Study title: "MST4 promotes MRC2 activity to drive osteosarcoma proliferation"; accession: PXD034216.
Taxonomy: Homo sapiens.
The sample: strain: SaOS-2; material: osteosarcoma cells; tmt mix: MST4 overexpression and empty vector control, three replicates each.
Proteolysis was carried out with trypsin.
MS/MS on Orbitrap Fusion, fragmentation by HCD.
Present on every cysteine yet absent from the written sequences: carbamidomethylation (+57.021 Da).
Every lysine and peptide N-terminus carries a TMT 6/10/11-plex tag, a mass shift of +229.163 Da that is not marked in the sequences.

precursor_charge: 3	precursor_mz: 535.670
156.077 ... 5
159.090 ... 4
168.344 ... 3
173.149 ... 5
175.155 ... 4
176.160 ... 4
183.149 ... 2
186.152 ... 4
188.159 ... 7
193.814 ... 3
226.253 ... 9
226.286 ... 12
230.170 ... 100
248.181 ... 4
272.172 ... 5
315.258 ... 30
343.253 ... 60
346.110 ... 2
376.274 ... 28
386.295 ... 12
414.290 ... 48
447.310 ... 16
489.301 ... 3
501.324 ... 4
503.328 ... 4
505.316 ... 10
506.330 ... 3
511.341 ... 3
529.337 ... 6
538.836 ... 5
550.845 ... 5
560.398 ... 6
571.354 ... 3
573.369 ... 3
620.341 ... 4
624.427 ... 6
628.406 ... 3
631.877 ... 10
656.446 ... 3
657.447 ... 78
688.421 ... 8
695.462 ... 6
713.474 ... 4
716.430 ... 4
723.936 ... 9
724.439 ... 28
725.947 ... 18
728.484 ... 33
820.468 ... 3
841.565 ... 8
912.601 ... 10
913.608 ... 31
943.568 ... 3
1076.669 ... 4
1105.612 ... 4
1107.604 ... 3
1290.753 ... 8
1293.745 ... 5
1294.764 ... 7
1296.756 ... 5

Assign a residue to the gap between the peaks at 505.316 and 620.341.
A gap of 115.025 fits aspartate (D), residue mass 115.027.

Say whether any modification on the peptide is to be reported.
No.

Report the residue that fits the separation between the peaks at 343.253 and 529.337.
Gap 186.084: tryptophan (W), residue mass 186.079.

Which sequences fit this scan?
LWVKDEK
Assignment confidence: 99%
Other contenders: nothing close

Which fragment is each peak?
159.09 is W immonium; 230.17 is whole tag; 315.26 is a1; 343.25 is b1; 376.27 is y1; 489.30 is y4++; 505.32 is y2; 529.34 is b2; 538.84 is y5++; 550.85 is b5++; 620.34 is y3; 628.41 is b3; 631.88 is y6++; 1076.67 is y5

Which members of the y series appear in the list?
y1, y2, y3, y4, y5 and y6.

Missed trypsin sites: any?
1 left uncut: after K4.

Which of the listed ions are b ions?
b1, b2, b3 and b5.